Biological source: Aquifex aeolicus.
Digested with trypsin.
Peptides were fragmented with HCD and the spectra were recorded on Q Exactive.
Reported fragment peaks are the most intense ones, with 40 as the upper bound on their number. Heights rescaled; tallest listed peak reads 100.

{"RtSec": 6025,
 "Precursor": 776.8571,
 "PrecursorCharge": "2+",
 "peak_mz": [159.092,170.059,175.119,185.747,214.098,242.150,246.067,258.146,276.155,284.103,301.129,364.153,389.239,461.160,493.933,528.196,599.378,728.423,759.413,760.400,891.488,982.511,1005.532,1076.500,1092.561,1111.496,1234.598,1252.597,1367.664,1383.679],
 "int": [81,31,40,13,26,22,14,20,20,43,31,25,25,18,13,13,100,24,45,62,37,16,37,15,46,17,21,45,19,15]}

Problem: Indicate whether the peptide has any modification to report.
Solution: Affirmative: carbamidomethylation on C3.

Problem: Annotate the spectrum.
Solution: {"276.155": "y2", "389.239": "y3", "599.378": "y5", "728.423": "y6", "891.488": "y7", "1005.532": "y8", "1092.561": "y9", "1252.597": "y10", "301.129": "b2", "461.160": "b3", "258.146": "y2-H2O", "1234.598": "y10-H2O", "284.103": "b2-NH3", "159.092": "Imm-W"}

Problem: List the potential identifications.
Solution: WNC[+57.0215]SNYEPLLEK (prob. 99%)

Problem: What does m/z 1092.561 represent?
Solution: Identity of m/z 1092.561: y9 - the last 9 residues (SNYEPLLEK), charge 1+.